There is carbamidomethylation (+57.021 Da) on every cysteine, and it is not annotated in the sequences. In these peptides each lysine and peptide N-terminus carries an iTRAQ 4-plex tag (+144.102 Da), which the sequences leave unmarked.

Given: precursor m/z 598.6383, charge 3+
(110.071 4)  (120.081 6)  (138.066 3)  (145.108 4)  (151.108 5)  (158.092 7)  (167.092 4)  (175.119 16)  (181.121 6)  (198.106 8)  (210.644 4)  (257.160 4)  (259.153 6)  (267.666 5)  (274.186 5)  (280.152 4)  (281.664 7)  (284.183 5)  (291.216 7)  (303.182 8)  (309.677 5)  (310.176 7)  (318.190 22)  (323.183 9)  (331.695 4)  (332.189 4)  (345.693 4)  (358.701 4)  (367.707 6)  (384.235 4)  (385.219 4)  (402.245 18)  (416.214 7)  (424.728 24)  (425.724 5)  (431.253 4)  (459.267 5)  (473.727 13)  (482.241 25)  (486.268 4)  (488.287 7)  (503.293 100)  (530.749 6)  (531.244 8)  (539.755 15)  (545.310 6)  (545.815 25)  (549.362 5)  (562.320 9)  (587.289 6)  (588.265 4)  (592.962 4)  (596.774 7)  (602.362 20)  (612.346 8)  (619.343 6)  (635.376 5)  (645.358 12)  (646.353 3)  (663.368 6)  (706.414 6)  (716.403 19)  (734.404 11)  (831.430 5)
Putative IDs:
#1 RFNTANDDNVTQVR, probability 99%
Formula: C71[13C]3H120N25[15N]O26
Calculated monoisotopic mass: 1792.8938 Da
Precursor mass error: -0.4 ppm
Intensity explained: 70%
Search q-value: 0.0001
Protein's organism: Homo sapiens
Neutral mass: 1792.893 Da
Ions assigned:
ion	m/z
y1+	175.12
y2+	274.19
y3+	402.25
y4+	503.29
y5+	602.36
y6+	716.40
y6++	358.70
y7+	831.43
y7++	416.21
y8++	473.73
y9++	530.75
b1++	151.11
b3+	562.32
b3++	281.66
b4+	663.37
b4++	332.19
b5+	734.40
b5++	367.71
b6++	424.73
b7++	482.24
b8++	539.76
b9++	596.77
y1-NH3+	158.09
y2-NH3+	257.16
y3-H2O+	384.24
y3-NH3+	385.22
y4-NH3+	486.27
b2-NH3+	431.25
b4-H2O+	645.36
b4-H2O++	323.18
b8-NH3++	531.24
b9-NH3++	588.27
a4+	635.38
a5+	706.41
parent-NH3+++	592.96
imm F	120.08
intact tag	145.11

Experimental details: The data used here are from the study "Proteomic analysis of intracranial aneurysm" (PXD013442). The material is from Homo sapiens. Sample conditions: material: brain vessel tissue; groups in itraq mix: control and three intracranial aneurysm subgroups (pooled). Proteolysis: trypsin. The instrument in this experiment was LTQ Orbitrap; ions were fragmented by HCD.